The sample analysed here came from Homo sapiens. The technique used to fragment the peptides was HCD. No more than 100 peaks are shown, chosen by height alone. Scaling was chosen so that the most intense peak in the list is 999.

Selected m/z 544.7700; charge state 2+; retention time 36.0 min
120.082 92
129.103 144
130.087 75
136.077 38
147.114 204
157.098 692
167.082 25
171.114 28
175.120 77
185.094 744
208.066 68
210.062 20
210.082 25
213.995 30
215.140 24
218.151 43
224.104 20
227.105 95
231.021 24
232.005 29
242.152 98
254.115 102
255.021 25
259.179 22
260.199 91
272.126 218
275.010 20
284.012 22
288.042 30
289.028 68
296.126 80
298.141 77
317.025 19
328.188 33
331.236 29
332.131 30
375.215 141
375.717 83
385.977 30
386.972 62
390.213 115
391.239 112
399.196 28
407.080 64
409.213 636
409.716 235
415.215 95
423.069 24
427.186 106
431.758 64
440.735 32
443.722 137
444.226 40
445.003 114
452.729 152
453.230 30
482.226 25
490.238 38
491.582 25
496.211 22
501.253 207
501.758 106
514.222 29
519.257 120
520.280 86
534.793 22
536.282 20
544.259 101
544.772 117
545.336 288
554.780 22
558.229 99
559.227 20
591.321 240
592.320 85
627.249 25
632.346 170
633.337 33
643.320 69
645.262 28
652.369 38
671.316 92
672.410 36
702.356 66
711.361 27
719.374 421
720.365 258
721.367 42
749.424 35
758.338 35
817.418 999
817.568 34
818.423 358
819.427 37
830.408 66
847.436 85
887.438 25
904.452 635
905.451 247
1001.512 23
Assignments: 129.103 y1-H2O+, 130.087 y1-NH3+, 147.114 y1+, 157.098 a2+, 167.082 b2-H2O+, 185.094 b2+, 227.105 internal-PE, 254.115 b3-H2O+, 260.199 y2+, 272.126 b3+, 298.141 internal-PEA, 332.131 internal-AEM, 391.239 y3+, 409.213 y7++, 409.716 y7++ isotope, 427.186 internal-PEAE, 443.722 y8-H2O++, 444.226 y8-H2O++ isotope, 452.729 y8++, 453.230 y8++ isotope, 482.226 internal-PSPEA, 501.253 y9++, 501.758 y9++ isotope, 520.280 y4+, 544.772 parent++, 558.229 internal-PEAEM, 559.227 internal-PEAEM isotope, 591.321 y5+, 592.320 y5+ isotope, 671.316 internal-PEAEML, 702.356 y6-H2O+, 720.365 y6+, 721.367 y6+ isotope, 817.418 y7+, 818.423 y7+ isotope, 819.427 y7+ 2nd isotope, 904.452 y8+, 905.451 y8+ isotope, 1001.512 y9+
Interpretation: SPSPEAEMLK 99%
Mods: none
Elemental formula: C46H77N11O17S
Theoretical neutral mass: 1087.5220 Da
Precursor mass error: +3.2 ppm
Matched intensity: 68%
From protein: Indolethylamine N-methyltransferase (INMT, O95050)
Residues: 30-39
Protein's organism: Homo sapiens
Residues the ladder does not order: none